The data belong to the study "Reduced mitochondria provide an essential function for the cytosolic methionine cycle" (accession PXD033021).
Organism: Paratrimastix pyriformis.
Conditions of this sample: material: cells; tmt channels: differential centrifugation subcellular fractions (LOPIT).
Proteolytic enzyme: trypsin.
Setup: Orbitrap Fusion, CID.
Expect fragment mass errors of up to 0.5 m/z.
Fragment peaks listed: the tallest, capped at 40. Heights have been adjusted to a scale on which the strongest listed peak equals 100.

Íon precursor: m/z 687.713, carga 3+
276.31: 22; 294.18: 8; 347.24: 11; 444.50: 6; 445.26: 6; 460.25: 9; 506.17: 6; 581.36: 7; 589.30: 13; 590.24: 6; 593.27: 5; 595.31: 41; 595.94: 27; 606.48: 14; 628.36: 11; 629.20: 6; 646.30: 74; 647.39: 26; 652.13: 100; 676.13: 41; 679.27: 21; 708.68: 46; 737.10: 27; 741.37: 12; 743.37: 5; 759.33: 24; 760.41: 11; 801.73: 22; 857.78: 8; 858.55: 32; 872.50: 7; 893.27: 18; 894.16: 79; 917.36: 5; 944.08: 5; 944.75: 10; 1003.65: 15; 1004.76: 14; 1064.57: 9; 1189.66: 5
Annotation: 276.31 y2, 347.24 y3, 460.25 y4, 589.30 y5, 590.24 y5 iso1, 595.31 b8++, 628.36 y6-H2O, 646.30 y6, 647.39 y6 iso1, 652.13 b9++, 708.68 b10++, 737.10 b11++, 741.37 b5, 759.33 y7, 760.41 y7 iso1, 801.73 b12++, 872.50 y8, 893.27 b14++, 944.08 b15++, 1003.65 b7, 1189.66 b8
Proposed peptide: [TMT6plex]-LTPEAFDWLLGEIATR (confidence 99%)
Chemical formula: C93[13C]4H150N21[15N]O27
Theoretical neutral mass: 2060.1145 Da
Matched intensity: 62%
Bonds covered: 10 of 15